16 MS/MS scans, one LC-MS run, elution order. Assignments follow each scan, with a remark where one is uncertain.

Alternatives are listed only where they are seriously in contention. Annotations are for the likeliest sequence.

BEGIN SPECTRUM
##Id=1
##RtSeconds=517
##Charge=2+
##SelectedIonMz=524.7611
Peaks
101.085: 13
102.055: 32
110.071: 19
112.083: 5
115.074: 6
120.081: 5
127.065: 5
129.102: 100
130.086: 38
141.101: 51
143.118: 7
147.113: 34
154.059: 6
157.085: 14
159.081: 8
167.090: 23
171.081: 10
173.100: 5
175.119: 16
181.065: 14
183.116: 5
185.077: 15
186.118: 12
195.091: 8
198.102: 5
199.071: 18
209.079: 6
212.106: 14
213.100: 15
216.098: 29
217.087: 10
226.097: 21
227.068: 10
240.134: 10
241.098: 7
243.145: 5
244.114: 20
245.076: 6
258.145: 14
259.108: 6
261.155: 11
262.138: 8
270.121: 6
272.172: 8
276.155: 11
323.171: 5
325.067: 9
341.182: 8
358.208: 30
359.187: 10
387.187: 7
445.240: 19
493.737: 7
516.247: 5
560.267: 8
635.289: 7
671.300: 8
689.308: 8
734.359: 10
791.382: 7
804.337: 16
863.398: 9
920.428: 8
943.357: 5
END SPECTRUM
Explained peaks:
mz,ion
147.113,y1
276.155,y2
791.382,y6
920.428,y7
258.145,b2
387.187,b3
129.102,y1-H2O
130.086,y1-NH3
240.134,b2-H2O
516.247,prec-NH3 2+
102.055,Imm-E
Suggested sequence: KEEEEKEK - uncertain; alternatively KEVTEE(cam)EK - outside chance; alternatively KEVTE(cam)EEK - outside chance

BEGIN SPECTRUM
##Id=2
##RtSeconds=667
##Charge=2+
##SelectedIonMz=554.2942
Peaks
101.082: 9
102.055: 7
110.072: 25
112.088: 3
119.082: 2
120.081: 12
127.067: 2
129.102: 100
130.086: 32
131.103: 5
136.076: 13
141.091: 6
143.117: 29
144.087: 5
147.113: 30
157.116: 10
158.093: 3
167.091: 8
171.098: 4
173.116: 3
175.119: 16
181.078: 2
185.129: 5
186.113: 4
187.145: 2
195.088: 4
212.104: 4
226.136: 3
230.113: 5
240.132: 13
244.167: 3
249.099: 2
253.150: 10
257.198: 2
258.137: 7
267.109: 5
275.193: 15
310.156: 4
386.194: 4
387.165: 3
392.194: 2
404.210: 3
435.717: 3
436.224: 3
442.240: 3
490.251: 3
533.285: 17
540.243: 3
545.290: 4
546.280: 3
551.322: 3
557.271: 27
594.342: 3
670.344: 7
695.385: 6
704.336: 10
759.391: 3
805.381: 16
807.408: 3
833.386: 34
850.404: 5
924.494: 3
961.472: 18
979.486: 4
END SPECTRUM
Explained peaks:
mz,ion
147.113,y1
551.322,y4
442.240,b3
557.271,b4
704.336,b5
833.386,b6
961.472,b7
129.102,y1-H2O
130.086,y1-NH3
257.198,y2-H2O
540.243,b4-NH3
143.117,a1
805.381,a6
545.290,prec-H2O 2+
387.165,int RDD
102.055,Imm-E
112.088,Imm-R-NH3
120.081,Imm-F
Suggested sequence: (cam)-LRDDFEKK - uncertain; alternatively LRD(cam)DFEKK - outside chance
The fragments leave the site open.

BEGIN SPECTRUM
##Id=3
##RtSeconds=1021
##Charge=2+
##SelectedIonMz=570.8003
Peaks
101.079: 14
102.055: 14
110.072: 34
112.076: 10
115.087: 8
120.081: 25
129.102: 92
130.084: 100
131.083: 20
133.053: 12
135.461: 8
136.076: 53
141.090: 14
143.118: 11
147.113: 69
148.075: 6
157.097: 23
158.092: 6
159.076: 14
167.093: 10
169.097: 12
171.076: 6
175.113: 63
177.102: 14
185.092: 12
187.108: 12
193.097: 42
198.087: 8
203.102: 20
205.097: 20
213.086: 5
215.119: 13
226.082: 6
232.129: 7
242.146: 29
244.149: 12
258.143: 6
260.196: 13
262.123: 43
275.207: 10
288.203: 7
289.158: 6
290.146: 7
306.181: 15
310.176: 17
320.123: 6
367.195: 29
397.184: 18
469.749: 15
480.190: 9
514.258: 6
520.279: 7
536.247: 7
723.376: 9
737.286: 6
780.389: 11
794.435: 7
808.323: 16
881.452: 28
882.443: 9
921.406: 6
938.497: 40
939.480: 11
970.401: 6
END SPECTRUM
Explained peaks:
mz,ion
147.113,y1
275.207,y2
794.435,y6
938.497,y8
469.749,y8 2+
520.279,y9 2+
203.102,b2
129.102,y1-H2O
130.084,y1-NH3
185.092,b2-H2O
232.129,a3
120.081,Imm-F
Suggested sequence: TTGSD(cam)FSLKK - uncertain

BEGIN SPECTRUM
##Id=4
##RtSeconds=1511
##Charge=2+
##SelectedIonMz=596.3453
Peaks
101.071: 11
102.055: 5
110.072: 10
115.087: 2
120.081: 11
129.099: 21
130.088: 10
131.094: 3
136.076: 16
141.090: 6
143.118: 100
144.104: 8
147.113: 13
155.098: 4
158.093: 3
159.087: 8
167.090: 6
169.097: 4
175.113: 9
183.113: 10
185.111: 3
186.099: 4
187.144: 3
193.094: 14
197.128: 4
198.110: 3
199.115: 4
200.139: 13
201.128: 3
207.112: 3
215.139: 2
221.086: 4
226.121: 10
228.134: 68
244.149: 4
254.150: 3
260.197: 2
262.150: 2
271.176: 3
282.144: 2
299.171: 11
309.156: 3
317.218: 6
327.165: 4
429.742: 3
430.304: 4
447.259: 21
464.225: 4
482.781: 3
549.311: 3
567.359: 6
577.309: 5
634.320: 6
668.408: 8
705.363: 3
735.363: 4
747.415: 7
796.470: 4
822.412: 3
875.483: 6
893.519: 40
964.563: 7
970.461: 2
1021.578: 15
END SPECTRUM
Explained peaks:
mz,ion
147.113,y1
260.197,y2
317.218,y3
430.304,y4
567.359,y5
668.408,y6
796.470,y7
893.519,y8
447.259,y8 2+
964.563,y9
482.781,y9 2+
1021.578,y10
228.134,b2
299.171,b3
875.483,b8
130.088,y1-NH3
143.118,a1
200.139,a2
271.176,a3
169.097,int AP
309.156,int PQT-H2O
327.165,int PQT
464.225,int PQTH
577.309,int PQTHL
101.071,Imm-Q
110.072,Imm-H
Suggested sequence: (cam)-LGAPQTHLGLK - probable
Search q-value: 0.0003

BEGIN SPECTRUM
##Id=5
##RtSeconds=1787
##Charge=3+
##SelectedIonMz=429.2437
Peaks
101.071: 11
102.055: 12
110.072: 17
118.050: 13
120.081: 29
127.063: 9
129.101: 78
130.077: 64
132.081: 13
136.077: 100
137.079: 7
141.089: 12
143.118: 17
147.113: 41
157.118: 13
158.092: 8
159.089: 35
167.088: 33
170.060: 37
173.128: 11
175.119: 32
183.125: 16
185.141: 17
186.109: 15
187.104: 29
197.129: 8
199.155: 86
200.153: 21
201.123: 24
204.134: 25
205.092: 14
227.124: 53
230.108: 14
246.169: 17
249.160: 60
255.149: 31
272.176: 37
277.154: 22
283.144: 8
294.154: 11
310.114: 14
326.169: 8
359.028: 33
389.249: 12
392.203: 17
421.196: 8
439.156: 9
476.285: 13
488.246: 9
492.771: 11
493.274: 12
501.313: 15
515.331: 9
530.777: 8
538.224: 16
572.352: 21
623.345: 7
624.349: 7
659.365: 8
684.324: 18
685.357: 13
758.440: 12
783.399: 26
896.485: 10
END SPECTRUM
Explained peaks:
mz,ion
147.113,y1
684.324,y5
783.399,y6
392.203,y6 2+
896.485,y7
129.101,y1-H2O
102.055,Imm-E
110.072,Imm-H
136.077,Imm-Y
137.079,Imm-Y iso1
Suggested sequence: IIYIVH(cam)DEVK - outside chance; alternatively IIYIVHDE(cam)VK - outside chance
The fragments leave the site open.

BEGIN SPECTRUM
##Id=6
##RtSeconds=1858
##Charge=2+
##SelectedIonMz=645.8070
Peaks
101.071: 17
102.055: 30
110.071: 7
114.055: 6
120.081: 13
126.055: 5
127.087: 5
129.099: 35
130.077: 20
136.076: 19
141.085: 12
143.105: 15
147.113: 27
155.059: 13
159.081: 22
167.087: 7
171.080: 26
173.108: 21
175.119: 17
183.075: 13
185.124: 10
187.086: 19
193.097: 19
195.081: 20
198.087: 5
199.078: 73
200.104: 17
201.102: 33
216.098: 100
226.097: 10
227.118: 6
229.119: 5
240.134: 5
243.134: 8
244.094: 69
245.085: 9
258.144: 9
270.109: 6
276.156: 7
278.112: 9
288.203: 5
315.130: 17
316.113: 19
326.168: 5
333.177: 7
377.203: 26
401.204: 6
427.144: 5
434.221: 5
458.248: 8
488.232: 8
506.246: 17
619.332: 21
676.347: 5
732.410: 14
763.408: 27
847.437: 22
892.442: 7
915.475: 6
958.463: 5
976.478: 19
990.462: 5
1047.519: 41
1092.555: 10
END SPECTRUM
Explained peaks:
mz,ion
147.113,y1
276.156,y2
377.203,y3
506.246,y4
619.332,y5
732.410,y6
847.437,y7
976.478,y8
1047.519,y9
244.094,b2
315.130,b3
258.144,y2-H2O
488.232,y4-H2O
958.463,y8-H2O
216.098,a2
316.113,int AED
102.055,Imm-E
Suggested sequence: (cam)-GEAEDILETEK - uncertain; alternatively GE(cam)AEDILETEK - outside chance
The fragments leave the site open.

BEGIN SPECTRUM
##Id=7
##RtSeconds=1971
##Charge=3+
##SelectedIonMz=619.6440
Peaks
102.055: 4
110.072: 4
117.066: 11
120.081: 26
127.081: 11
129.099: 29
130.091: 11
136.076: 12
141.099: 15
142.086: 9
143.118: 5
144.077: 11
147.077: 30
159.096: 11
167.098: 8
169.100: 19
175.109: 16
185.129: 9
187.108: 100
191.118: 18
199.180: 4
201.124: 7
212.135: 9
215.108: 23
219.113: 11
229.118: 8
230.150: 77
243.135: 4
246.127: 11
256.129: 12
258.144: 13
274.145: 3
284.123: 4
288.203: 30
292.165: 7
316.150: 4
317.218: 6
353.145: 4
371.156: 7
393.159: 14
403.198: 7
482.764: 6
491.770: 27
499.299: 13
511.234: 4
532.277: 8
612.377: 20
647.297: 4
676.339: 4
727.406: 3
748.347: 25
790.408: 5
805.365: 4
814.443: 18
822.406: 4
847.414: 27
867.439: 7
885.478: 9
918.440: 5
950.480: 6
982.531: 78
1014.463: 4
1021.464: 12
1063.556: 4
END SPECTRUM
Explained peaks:
mz,ion
317.218,y3
867.439,y7
1014.463,y8
950.480,y8-CH4SO
676.339,y11-H2O 2+
284.123,b3-H2O
371.156,b4-H2O
187.108,a2
102.055,Imm-E
110.072,Imm-H
Suggested sequence: DVSSVELLM(ox)NNH(cam)QGIK - outside chance

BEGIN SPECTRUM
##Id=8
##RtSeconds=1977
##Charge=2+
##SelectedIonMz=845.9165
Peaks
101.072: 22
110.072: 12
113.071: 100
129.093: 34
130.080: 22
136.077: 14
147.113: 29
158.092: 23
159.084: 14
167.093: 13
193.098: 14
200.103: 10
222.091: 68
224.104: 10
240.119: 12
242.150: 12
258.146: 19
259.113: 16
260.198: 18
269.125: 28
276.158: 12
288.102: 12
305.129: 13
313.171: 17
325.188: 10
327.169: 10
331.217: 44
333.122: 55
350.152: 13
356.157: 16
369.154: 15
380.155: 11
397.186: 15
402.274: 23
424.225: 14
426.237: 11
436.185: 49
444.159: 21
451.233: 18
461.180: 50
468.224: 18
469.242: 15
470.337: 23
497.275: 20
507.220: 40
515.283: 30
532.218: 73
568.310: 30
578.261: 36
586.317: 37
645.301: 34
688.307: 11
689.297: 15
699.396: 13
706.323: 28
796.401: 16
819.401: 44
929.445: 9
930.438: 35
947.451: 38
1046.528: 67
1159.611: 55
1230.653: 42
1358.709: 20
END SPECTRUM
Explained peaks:
mz,ion
147.113,y1
276.158,y2
436.185,y3
507.220,y4
578.261,y5
706.323,y6
819.401,y7
947.451,y8
1046.528,y9
1159.611,y10
1230.653,y11
1358.709,y12
333.122,b2
461.180,b3
532.218,b4
645.301,b5
258.146,y2-H2O
688.307,y6-H2O
689.297,y6-NH3
929.445,y8-H2O
930.438,y8-NH3
269.125,b2-CH4SO
444.159,b3-NH3
305.129,a2
200.103,int QA
242.150,int QL
101.072,Imm-Q
Suggested sequence: (cam)-M(ox)QQALVQLQAAC(cam)EK - favoured

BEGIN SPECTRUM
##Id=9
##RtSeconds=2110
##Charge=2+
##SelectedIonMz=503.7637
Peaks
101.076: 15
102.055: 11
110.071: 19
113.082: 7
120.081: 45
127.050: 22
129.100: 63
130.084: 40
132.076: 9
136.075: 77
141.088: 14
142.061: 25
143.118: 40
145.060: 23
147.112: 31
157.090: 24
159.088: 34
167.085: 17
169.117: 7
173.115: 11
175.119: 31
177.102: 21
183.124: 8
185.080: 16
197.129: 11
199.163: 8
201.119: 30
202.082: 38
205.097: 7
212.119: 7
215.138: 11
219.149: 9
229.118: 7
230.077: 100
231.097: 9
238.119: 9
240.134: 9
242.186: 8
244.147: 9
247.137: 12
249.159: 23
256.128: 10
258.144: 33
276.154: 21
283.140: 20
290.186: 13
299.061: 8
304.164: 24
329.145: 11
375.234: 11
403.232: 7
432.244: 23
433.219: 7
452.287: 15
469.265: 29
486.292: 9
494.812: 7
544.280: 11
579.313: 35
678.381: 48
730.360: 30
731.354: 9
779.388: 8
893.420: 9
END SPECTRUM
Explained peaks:
mz,ion
147.112,y1
276.154,y2
432.244,y4
579.313,y5
678.381,y6
230.077,b2
329.145,b3
258.144,y2-H2O
145.060,a1
202.082,a2
304.164,int VFG
403.232,int GVVF
102.055,Imm-E
120.081,Imm-F
Suggested sequence: (cam)-DGVVFGVEK - favoured; alternatively D(cam)GVVFGVEK - outside chance
The fragments leave the site open.

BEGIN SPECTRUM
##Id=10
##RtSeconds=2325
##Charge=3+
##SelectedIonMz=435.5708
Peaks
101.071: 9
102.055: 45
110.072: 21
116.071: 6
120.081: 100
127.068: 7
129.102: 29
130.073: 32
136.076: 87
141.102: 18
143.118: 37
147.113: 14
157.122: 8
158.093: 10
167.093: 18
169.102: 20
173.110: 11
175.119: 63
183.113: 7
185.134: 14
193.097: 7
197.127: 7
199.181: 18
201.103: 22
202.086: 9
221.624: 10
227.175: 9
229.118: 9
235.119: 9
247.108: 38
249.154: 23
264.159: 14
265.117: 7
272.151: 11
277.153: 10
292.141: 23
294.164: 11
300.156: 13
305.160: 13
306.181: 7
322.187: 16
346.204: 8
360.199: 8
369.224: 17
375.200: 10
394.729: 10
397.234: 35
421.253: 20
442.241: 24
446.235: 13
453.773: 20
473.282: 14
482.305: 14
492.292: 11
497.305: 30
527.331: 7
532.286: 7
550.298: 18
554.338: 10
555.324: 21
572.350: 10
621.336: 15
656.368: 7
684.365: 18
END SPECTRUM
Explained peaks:
mz,ion
175.119,y1
322.187,y2
421.253,y3
550.298,y4
621.336,y5
442.241,b3
221.624,b3 2+
555.324,b4
684.365,b5
158.093,y1-NH3
305.160,y2-NH3
532.286,y4-H2O
143.118,a1
527.331,a4
656.368,a5
300.156,int AEV
102.055,Imm-E
120.081,Imm-F
Suggested sequence: (cam)-IRDLEAEVFR - favoured; alternatively IRD(cam)LEAEVFR - outside chance
The fragments leave the site open.

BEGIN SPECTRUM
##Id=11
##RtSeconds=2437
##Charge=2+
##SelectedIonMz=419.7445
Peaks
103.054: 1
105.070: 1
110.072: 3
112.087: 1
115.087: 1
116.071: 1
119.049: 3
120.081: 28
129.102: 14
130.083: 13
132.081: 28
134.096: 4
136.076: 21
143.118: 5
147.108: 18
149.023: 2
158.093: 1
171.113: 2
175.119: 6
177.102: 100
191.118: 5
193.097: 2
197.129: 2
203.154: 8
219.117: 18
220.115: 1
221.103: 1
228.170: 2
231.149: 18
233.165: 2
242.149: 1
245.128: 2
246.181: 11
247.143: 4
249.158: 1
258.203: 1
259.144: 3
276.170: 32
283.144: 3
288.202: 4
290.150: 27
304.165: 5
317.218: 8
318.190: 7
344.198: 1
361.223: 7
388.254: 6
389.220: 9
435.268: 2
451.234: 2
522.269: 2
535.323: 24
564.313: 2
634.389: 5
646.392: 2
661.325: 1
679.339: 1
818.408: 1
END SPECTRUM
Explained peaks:
mz,ion
246.181,y2
317.218,y3
388.254,y4
535.323,y5
634.389,y6
304.165,b2
451.234,b3
522.269,b4
129.102,y1-H2O
228.170,y2-H2O
177.102,a1
276.170,a2
143.118,int AV-CO
171.113,int AV
242.149,int AAV
247.143,int VF
290.150,int FAA
389.220,int VFAA
120.081,Imm-F
Suggested sequence: (cam)-FVFAAVK - probable
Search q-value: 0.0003

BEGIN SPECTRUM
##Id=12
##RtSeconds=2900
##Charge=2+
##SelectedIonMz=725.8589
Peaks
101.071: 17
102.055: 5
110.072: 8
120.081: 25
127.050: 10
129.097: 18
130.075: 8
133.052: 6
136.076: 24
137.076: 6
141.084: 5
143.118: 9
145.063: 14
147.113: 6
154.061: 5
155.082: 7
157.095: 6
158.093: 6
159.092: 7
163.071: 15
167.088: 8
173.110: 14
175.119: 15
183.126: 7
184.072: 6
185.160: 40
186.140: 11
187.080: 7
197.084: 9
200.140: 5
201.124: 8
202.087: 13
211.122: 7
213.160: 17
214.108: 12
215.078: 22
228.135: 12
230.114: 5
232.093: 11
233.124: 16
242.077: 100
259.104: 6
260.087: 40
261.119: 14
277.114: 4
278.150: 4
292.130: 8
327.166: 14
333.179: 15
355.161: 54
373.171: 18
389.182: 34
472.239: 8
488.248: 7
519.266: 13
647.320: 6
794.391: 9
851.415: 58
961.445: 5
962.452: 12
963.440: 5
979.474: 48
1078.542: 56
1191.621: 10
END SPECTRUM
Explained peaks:
mz,ion
175.119,y1
519.266,y4
647.320,y5
794.391,y6
851.415,y7
979.474,y8
1078.542,y9
1191.621,y10
260.087,b2
373.171,b3
472.239,b4
158.093,y1-NH3
962.452,y8-NH3
242.077,b2-H2O
355.161,b3-H2O
145.063,a1
232.093,a2
200.140,int VQ-CO
201.124,int SI
213.160,int IV
228.135,int VQ
101.071,Imm-Q
120.081,Imm-F
159.092,Imm-W
Suggested sequence: (cam)-DSIVQGFQWGTR - uncertain; alternatively D(cam)SIVQGFQWGTR - outside chance
The fragments leave the site open.

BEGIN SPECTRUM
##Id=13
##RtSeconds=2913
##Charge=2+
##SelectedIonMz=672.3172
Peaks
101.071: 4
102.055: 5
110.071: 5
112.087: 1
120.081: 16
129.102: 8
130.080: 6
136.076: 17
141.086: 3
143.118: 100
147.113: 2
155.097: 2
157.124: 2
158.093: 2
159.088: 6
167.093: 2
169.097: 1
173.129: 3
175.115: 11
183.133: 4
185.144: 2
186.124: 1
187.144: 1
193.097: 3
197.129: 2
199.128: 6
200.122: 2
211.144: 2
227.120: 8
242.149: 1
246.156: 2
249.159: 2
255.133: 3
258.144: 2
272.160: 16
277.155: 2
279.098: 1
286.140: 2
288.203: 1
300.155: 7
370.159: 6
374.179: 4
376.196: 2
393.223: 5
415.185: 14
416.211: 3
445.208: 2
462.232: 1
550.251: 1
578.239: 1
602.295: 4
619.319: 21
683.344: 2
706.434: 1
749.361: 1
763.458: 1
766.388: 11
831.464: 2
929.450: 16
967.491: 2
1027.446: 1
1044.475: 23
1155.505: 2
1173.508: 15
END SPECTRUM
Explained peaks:
mz,ion
246.156,y2
393.223,y3
619.319,y5
766.388,y6
929.450,y7
1044.475,y8
1173.508,y9
300.155,b2
415.185,b3
578.239,b4
158.093,y1-NH3
376.196,y3-NH3
602.295,y5-NH3
749.361,y6-NH3
1027.446,y8-NH3
1155.505,y9-H2O
143.118,a1
272.160,a2
550.251,a4
279.098,int DY
445.208,int PEFA
102.055,Imm-E
112.087,Imm-R-NH3
120.081,Imm-F
136.076,Imm-Y
Suggested sequence: (cam)-IEDYFPEFAR - probable
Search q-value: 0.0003
Source protein: Guanine nucleotide-binding protein G(s) subunit alpha isoforms short (GNAS, P63092)
Residues: 308-317
Organism: Homo sapiens

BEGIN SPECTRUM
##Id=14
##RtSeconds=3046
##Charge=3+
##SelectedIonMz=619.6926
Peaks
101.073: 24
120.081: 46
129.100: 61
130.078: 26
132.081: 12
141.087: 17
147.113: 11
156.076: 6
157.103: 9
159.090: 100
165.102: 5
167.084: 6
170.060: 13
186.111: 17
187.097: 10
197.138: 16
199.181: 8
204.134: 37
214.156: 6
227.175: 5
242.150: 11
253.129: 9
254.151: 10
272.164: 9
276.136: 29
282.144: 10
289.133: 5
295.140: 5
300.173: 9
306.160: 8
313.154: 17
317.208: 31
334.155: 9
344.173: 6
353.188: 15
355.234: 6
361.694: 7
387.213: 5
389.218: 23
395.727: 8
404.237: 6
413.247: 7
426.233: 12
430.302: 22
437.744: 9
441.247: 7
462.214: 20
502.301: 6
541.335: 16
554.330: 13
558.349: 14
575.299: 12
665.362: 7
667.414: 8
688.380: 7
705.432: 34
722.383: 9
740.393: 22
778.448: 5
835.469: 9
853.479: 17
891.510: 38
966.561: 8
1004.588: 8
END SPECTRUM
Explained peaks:
mz,ion
147.113,y1
204.134,y2
430.302,y4
705.432,y6
891.510,y7
1004.588,y8
740.393,b6
853.479,b7
966.561,b8
541.335,y5-NH3
437.744,y7-NH3 2+
282.144,b2-H2O
254.151,b4-H2O 2+
722.383,b6-H2O
361.694,b6-H2O 2+
835.469,b7-H2O
199.181,int LL-CO
214.156,int QL-CO
227.175,int LL
242.150,int QL
276.136,int FQ
300.173,int LW
306.160,int WF-CO
334.155,int WF
355.234,int QLL
389.218,int FQL
426.233,int PSQL
441.247,int KPSQ
462.214,int WFQ
502.301,int FQLL
575.299,int LWFQ
120.081,Imm-F
159.090,Imm-W
Suggested sequence: (cam)-ELKPSQLLWFQLLGK - uncertain; alternatively E(cam)LKPSQLLWFQLLGK - outside chance
The fragments leave the site open.

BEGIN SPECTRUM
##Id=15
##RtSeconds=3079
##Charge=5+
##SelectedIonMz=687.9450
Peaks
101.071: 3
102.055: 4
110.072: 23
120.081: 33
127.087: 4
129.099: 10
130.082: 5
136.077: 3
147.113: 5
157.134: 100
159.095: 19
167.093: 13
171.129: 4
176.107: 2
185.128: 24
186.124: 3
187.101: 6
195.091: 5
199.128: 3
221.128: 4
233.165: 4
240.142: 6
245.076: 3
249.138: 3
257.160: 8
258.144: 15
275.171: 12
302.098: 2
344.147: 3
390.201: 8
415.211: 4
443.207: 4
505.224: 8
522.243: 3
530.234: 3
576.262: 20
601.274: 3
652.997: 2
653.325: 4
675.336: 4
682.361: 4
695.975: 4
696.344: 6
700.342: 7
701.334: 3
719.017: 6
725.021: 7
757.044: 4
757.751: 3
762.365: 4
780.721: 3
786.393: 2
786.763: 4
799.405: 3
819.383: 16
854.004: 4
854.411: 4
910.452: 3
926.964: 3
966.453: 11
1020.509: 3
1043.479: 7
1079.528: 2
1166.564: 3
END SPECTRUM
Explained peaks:
mz,ion
147.113,y1
275.171,y2
390.201,y3
505.224,y4
576.262,y5
675.336,y6
762.365,y7
819.383,y8
966.453,y9
1079.528,y10
1166.564,y11
926.964,y16 2+
185.128,b2
786.393,b21 3+
257.160,y2-H2O
258.144,y2-NH3
696.344,b7-H2O
157.134,a2
245.076,int ED
302.098,int ADD
344.147,int VED
443.207,int FTGH
101.071,Imm-Q
102.055,Imm-E
110.072,Imm-H
120.081,Imm-F
Suggested sequence: AIFTGHSAVVEDVAWHLLH(cam)ESLFGSVADDQK - outside chance; alternatively AIFTGHSAVVEDVAWH(cam)LLHESLFGSVADDQK - outside chance
The fragments leave the site open.

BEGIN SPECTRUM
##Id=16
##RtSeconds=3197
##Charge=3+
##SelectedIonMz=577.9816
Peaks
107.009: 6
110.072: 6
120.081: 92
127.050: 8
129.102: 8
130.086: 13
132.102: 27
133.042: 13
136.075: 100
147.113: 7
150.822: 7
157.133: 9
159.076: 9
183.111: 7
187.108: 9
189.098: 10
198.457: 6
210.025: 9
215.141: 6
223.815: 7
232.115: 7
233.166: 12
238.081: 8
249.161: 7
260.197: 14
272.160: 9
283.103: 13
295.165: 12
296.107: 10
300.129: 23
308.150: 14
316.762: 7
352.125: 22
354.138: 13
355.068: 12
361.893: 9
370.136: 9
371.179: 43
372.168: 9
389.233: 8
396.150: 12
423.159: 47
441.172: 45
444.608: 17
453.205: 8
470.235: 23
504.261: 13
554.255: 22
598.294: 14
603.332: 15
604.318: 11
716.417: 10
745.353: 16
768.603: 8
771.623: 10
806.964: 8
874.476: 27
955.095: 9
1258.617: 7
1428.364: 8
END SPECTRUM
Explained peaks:
mz,ion
147.113,y1
260.197,y2
389.233,y3
504.261,y4
603.332,y5
716.417,y6
874.476,y8
300.129,b2
470.235,b4
598.294,b5
745.353,b6
129.102,y1-H2O
130.086,y1-NH3
283.103,b2-NH3
354.138,b3-NH3
453.205,b4-NH3
272.160,int ISA
120.081,Imm-F
Suggested sequence: (cam)-NQAVQFISALVDELK - uncertain

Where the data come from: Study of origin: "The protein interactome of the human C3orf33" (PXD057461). Sample species: Homo sapiens. Experimental condition: strain: U2OS; material: cells; genotype: stable expression of 3xFlag-tagged C3orf33; treatment: anti-Flag affinity purification; medium: DMEM high glucose with 10% FBS; extract: anti-Flag bead eluate (3xFlag peptide competition). Proteins were subjected to digestion with trypsin. Acquired on Q Exactive.